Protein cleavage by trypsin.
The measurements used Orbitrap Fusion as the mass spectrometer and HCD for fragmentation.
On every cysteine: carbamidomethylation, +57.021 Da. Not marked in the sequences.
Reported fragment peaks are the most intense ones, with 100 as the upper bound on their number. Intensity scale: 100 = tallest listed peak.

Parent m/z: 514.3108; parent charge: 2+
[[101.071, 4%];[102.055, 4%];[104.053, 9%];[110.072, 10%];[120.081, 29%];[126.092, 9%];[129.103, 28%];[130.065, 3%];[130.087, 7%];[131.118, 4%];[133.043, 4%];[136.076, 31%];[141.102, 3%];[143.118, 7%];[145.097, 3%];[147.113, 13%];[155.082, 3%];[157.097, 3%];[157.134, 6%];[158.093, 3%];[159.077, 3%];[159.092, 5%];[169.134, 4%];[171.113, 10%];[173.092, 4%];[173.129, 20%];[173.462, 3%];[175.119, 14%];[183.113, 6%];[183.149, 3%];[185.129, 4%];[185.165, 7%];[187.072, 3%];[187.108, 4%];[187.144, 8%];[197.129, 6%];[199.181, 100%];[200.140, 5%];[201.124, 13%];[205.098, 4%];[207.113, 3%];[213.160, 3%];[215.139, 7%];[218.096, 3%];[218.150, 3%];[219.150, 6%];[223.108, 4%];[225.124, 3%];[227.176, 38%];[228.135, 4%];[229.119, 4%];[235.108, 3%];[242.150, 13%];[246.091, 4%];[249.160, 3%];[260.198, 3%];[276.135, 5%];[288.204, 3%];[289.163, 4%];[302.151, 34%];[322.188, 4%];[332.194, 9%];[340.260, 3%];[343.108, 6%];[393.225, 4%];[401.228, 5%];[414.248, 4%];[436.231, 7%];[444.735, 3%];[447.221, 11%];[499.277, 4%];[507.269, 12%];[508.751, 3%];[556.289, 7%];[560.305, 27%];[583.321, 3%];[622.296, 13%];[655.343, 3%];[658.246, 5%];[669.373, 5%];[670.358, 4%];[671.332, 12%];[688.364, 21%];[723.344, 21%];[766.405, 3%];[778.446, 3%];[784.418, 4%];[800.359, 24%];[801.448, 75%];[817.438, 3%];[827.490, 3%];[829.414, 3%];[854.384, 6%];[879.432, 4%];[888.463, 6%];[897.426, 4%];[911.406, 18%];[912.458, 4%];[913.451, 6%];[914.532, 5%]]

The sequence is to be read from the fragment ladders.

Taking the precursor at m/z 514.3108 with its charge of 2+, we get a neutral mass of 1026.607 Da.

Reading the y ions from the C-terminus, with water plus a proton (19.018) as the start:
y1 147.113: +128.095 = K
y2 218.150: +71.037 = A
y3 332.194: +114.044 = N
y4 447.221: +115.027 = D
y5 560.305: +113.084 = L/I
y6 688.364: +128.059 = Q
y7 801.448: +113.084 = L/I
y8 914.532: +113.084 = L/I
Subtract the last y ion from the whole peptide (MH+): 113.08 = L/I

Series: b; read from: N-terminus; start: a proton (1.007):
b2 227.176: +226.169 = maybe L/I + L/I
b3 340.260: +113.084 = L/I

Match: LILQIDNAK, calculated mass 1026.607 Da. The masses do not tell L from I, so that choice is not read from the ladders.

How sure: 0.99
Annotated peaks:
147.113 → y_1
218.150 → y_2
332.194 → y_3
447.221 → y_4
560.305 → y_5
688.364 → y_6
801.448 → y_7
401.228 → y_7^2
914.532 → y_8
227.176 → b_2
340.260 → b_3
129.103 → y_1-H2O
130.087 → y_1-NH3
200.140 → y_2-H2O
201.124 → y_2-NH3
670.358 → y_6-H2O
671.332 → y_6-NH3
784.418 → y_7-NH3
199.181 → a_2
101.071 → Imm-Q
Probably mixed in: LGMTDAFGGR/2 at m/z 512.75, with b_2 171.113, y_1 175.119, y_3 289.163, y_4 436.231, y_5 507.269, y_6 622.296, y_7 723.344, y_8 854.384, y_9 911.406